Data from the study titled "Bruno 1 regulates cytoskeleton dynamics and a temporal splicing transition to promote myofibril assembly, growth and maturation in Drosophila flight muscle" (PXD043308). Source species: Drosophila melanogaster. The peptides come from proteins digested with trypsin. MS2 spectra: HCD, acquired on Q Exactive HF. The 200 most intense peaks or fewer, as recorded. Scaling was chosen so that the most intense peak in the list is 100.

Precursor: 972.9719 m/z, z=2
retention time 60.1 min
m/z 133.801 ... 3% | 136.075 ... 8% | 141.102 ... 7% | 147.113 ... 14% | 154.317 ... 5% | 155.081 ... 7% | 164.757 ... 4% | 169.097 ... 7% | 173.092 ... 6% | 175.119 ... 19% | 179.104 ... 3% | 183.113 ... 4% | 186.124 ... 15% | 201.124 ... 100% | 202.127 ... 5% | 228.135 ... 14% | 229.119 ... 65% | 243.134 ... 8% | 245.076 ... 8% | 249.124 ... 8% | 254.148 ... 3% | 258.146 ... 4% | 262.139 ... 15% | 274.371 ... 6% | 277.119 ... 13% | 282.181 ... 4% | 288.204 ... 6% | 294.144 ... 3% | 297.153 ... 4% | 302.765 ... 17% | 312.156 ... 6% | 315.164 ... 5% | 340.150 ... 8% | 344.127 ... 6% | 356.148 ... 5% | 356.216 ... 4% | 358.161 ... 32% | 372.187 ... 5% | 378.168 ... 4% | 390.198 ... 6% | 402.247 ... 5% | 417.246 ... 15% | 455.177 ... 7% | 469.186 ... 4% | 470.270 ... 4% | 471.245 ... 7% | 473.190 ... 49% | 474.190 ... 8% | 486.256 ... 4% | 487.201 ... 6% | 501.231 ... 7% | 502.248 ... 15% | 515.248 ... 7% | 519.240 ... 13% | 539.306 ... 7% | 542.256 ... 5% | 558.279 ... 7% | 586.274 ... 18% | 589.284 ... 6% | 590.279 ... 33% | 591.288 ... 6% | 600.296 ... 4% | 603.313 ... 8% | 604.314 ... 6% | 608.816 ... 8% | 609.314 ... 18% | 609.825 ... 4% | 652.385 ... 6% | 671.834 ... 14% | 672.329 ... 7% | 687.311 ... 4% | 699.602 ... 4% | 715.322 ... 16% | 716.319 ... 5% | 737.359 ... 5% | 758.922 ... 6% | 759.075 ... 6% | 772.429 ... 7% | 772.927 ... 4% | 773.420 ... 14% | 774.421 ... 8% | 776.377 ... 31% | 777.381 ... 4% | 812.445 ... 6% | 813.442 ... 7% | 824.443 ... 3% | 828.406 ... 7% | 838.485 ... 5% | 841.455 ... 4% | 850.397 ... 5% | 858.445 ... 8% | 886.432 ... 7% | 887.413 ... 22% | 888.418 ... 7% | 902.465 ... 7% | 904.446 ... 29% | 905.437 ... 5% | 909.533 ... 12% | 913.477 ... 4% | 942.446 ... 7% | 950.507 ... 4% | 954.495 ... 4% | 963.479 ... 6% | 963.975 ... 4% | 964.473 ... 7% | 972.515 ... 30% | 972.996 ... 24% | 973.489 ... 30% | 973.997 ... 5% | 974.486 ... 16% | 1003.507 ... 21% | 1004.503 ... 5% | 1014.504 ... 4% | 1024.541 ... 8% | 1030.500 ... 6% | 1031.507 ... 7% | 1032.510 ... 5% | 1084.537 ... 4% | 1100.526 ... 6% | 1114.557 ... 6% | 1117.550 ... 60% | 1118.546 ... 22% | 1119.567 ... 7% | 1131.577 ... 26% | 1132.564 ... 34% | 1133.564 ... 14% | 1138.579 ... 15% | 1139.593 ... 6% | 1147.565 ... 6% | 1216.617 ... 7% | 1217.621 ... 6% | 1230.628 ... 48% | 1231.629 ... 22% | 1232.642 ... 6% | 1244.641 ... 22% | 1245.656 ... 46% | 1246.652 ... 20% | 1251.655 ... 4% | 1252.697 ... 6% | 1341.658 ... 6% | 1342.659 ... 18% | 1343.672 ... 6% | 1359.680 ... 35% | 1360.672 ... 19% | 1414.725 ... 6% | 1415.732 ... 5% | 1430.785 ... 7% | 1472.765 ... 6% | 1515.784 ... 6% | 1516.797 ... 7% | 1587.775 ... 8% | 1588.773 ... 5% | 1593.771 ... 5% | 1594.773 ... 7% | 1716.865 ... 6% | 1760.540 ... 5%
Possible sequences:
* DIEDLELNVQK[Carboxymethyl]AEQDK [75%]
Precursor neutral mass: 1943.929 Da
Peak labels: a2 (201.124) | b2 (229.119) | y9 (1117.550) | b4 (473.190) | y10 (1230.628) | y11 (1359.680) | y5 (590.279) | b3 (358.161) | y6 (776.377) | y7 (904.446) | y10 M+1 (1231.629) | y9 M+1 (1118.546) | y7-17 (887.413) | y8 (1003.507) | y11 M+1 (1360.672) | b5 (586.274) | y11-17 (1342.659) | b6 (715.322) | y2 (262.139) | int(LN) (228.135) | y1 (147.113) | y11-17(2+) (671.834) | y4 (519.240) | b4 M+1 (474.190) | y13 (1587.775) | int(IE) (243.134) | int(ED) (245.076) | b3-18 (340.150) | a5 (558.279) | int(IEDL) (471.245) | y7-18 (886.432) | y4-18 (501.231) | y7-17 M+1 (888.418) | b8 (942.446) | b7 (828.406) | p-17(2+) (964.473) | b4-18 (455.177) | int(QK[Carboxymethyl]AE) (515.248) | y3 (390.198) | y10 M+2 (1232.642) | y5 M+1 (591.288) | y11-17 M+1 (1343.672) | y11-18 (1341.658) | int(EDLE) (487.201) | y12 (1472.765) | y9-17 (1100.526) | y13 M+1 (1588.773) | y8 M+1 (1004.503) | y14-17(2+) (850.397) | b6 M+1 (716.319) | int(QK[Carboxymethyl]) (315.164) | a2 M+1 (202.127) | y3-18 (372.187) | y6 M+1 (777.381) | int(LEL) (356.216) | int(K[Carboxymethyl]A) (258.146)